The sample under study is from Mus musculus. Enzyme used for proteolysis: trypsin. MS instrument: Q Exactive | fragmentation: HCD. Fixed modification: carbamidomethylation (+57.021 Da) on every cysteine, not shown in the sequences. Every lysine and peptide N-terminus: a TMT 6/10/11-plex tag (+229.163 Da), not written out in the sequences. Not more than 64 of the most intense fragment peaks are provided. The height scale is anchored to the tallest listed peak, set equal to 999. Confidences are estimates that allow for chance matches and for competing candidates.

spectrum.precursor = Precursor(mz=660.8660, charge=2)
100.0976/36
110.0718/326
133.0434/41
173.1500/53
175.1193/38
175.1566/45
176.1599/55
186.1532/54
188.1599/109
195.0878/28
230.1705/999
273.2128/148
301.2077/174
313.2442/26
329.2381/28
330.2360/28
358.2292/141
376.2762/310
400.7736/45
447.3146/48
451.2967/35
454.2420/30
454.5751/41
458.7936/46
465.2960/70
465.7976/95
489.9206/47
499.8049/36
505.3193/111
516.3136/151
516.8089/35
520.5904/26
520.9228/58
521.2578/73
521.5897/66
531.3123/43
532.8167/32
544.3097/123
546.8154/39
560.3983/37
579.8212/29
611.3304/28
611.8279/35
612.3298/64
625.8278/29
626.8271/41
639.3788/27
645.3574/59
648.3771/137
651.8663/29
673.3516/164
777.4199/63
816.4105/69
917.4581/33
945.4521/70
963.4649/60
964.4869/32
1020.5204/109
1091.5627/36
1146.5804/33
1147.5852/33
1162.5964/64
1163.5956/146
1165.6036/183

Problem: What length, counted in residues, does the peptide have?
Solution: Its length is 7 residues.

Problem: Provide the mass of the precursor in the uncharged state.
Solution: It comes to 1319.717 Da, via (m/z − 1.00728) × 2.

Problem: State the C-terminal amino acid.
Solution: Lysine, i.e. K.

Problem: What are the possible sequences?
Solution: {"AGWEE(me)EK": "fairly confident, 90%"}

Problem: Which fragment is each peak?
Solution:
* 230.1705 = tag ion
* 273.2128 = a(1)
* 301.2077 = b(1)
* 330.2360 = a(2)
* 358.2292 = b(2)
* 376.2762 = y(1)
* 505.3193 = y(2)
* 516.3136 = a(3)
* 544.3097 = b(3)
* 645.3574 = a(4)
* 648.3771 = y(3)
* 673.3516 = b(4)
* 777.4199 = y(4)
* 816.4105 = b(5)
* 917.4581 = a(6)
* 945.4521 = b(6)
* 1020.5204 = y(6)

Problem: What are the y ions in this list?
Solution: y1, y2, y3, y4 and y6.

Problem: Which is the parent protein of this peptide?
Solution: Nebulin (Neb, A0A571BF58), residues 1781 to 1787.

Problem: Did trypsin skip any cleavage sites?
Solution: No.

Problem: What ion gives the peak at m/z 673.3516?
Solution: The ion b(4) gives the peak at m/z 673.3516; it corresponds to the first 4 residues (AGWE), charge 1+.